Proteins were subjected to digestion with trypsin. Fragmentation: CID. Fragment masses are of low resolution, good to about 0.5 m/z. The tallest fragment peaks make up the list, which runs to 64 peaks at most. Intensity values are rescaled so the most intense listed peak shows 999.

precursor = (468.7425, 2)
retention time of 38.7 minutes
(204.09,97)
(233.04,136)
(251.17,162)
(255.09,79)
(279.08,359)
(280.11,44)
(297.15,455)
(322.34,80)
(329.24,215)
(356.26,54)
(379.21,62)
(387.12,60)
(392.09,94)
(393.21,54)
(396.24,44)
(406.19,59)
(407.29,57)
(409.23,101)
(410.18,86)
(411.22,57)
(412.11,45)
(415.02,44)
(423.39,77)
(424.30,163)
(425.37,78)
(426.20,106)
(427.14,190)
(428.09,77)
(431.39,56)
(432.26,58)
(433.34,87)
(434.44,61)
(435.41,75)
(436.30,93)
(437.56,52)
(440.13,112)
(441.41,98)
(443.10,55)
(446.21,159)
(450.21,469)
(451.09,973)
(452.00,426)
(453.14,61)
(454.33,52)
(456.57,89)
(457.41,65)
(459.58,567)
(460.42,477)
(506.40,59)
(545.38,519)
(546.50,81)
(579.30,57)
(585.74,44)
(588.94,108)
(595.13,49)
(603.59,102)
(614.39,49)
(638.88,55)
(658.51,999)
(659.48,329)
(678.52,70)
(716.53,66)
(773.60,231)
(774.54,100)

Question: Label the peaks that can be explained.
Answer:
mz,ion
204.09,y2
431.39,y4
545.38,y5
658.51,y6
773.60,y7
279.08,b2
392.09,b3
506.40,b4
716.53,b6-NH3
251.17,a2
459.58,prec-H2O^2
546.50,y5 13C
659.48,y6 13C
774.54,y7 13C

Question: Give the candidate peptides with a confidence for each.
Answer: YDINNLGK
How sure: 0.95